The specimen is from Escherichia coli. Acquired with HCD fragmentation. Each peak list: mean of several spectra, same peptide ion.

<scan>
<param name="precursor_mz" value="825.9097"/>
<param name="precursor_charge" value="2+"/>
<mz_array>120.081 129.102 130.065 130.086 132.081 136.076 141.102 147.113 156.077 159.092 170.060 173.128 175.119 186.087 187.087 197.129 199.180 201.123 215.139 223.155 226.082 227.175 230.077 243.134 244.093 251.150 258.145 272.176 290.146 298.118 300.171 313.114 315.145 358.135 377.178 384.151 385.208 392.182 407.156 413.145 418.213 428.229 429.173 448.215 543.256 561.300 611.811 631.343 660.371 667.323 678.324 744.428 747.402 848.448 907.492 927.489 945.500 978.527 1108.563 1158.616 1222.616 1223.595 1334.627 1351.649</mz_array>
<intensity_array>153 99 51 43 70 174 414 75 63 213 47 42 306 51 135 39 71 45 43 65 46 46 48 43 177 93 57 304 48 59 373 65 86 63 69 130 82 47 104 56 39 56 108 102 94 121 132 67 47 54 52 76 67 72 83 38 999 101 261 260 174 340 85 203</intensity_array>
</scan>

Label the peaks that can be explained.
175.119 is y1 | 290.146 is y2 | 377.178 is y3 | 448.215 is y4 | 561.300 is y5 | 660.371 is y6 | 747.402 is y7 | 848.448 is y8 | 945.500 is y9 | 1108.563 is y10 | 1223.595 is y11 | 1351.649 is y12 | 300.171 is b2 | 428.229 is b3 | 543.256 is b4 | 927.489 is y9-H2O | 1334.627 is y12-NH3 | 667.323 is y12-H2O(2+) | 272.176 is a2 | 244.093 is internal QD | 315.145 is internal WQ | 385.208 is internal PTSV | 407.156 is internal QDY | 136.076 is imm Y | 159.092 is imm W

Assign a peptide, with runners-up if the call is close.
LWQDYPTSVLASDR
Match probability: 99%

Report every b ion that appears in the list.
b2, b3 and b4.